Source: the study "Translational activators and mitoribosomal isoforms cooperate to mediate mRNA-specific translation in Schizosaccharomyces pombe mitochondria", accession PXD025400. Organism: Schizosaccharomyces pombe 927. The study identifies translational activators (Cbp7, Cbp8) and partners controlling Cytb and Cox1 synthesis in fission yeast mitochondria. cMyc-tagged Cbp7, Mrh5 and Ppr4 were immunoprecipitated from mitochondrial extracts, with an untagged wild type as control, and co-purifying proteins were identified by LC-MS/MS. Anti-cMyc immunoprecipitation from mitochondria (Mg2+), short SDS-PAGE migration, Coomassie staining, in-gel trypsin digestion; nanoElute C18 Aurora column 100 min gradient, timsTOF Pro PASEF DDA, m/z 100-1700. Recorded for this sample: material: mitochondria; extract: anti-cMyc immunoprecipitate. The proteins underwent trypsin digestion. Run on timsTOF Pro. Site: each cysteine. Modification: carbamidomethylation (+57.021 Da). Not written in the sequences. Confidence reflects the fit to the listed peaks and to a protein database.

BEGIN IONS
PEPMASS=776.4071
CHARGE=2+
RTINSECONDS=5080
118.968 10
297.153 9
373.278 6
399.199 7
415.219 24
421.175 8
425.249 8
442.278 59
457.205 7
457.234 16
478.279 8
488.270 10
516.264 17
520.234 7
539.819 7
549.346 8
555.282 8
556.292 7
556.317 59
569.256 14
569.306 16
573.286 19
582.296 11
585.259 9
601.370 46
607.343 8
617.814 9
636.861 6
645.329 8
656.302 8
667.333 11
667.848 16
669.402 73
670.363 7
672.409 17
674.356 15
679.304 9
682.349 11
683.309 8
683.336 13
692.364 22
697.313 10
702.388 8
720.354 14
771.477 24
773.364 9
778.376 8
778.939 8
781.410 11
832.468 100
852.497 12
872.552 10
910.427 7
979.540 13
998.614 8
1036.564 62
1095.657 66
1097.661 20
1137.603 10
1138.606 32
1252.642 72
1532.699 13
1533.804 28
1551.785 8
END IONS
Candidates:
1. SLVDTGFYLNPGLR, probability 99%
Precursor error: -6.2 ppm
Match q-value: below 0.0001
Protein match: Probable tRNA-splicing endonuclease subunit sen34 (sen34, O60156)
Residues: 185-198
Species: Schizosaccharomyces pombe
Stretches of unproven order: S1-V3, P11-R14
Labelled peaks: {"y4": 442.278, "y5": 556.317, "y6": 669.402, "y7": 832.468, "y8": 979.540, "y9": 1036.564, "y10": 1137.603, "y10^2": 569.306, "y11": 1252.642, "b4": 415.219, "b5": 516.264, "b6": 573.286, "b7": 720.354, "y4-NH3": 425.249, "y11-H2O^2": 617.814, "y12-NH3^2": 667.848, "b6-H2O": 555.282, "a5": 488.270, "a7": 692.364, "internal-DTGF": 421.175}
Another precursor seems to contribute: LVEDPQVVAPFLPK, 2+, precursor 776.44. Ions: y5 601.370, y6 672.409, y7 771.477, b7 781.410, y10 1095.657